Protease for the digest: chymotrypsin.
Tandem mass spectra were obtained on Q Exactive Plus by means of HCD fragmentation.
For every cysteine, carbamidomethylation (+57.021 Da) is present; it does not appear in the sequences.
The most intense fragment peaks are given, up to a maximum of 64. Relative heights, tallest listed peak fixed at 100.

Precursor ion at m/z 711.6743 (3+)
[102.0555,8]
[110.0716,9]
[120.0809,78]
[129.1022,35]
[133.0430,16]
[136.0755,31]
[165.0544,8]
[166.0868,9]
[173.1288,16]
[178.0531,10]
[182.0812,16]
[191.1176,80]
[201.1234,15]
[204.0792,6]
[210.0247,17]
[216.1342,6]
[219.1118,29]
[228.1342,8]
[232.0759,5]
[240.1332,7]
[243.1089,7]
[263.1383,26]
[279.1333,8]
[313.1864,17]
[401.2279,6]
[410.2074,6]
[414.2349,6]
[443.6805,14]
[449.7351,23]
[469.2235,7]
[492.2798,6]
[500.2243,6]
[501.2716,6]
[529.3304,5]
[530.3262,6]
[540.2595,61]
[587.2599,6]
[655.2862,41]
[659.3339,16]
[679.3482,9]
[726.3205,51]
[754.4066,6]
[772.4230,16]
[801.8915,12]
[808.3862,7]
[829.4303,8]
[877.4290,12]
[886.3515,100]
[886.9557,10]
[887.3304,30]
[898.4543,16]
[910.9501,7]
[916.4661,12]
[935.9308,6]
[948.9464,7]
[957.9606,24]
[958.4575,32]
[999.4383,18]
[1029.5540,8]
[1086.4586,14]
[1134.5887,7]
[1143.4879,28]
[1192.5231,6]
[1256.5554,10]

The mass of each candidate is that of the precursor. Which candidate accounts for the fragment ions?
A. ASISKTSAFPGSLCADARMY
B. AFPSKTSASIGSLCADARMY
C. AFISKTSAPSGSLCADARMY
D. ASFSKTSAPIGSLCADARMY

Choose B, AFPSKTSASIGSLCADARMY. Matched b and y ions by option: 13 for A, 17 for B, 15 for C and 15 for D.

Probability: 0.99
Labelled peaks:
imm(F)	120.08
imm(C(cam))	133.04
imm(Y)	136.08
SI-28 internal	173.13
y1	182.08
a2	191.12
SI internal	201.12
CA-28 internal	204.08
SK internal	216.13
b2	219.11
CA internal	232.08
PSK internal	313.19
PSKT internal	414.23
y7^2	443.68
y3	469.22
y8^2	500.22
y4	540.26
y5	655.29
y6	726.32
b9	877.43
y7	886.35
b18^2	910.95
y18-18^2	948.95
y18^2	957.96
y18^2+i	958.46
y8	999.44
y9	1086.46
b12	1134.59
y10	1143.49
y11	1256.56